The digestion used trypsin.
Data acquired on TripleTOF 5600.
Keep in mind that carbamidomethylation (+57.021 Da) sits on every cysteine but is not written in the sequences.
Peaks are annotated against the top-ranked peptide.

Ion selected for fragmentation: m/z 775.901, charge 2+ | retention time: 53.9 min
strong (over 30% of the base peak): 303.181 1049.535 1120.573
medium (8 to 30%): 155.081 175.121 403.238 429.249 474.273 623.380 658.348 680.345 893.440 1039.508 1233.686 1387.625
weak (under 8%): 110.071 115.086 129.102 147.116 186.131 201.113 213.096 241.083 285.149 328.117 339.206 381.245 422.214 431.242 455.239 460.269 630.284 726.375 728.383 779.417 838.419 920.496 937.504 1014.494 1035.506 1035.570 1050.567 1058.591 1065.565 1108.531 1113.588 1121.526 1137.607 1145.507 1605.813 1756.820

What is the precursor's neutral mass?
1549.787 Da, which is the difference m/z − 1.00728 multiplied by 2.

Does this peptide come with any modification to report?
None.

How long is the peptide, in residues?
It contains 14 residues.

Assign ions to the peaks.
y1 175.12
y2 303.18
y5 680.35
y6 779.42
y7 893.44
y9 1049.54
y10 1120.57
b7 658.35
GP internal 155.08
GPLA internal 339.21

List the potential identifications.
YGPLAGVNVVYDQR (secure)

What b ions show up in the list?
b7.

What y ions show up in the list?
y1, y2, y5, y6, y7, y9 and y10.

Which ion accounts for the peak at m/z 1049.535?
The peak at m/z 1049.535 is the ion y9, which here means the last 9 residues (GVNVVYDQR), charge 1+.

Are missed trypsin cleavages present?
None were missed.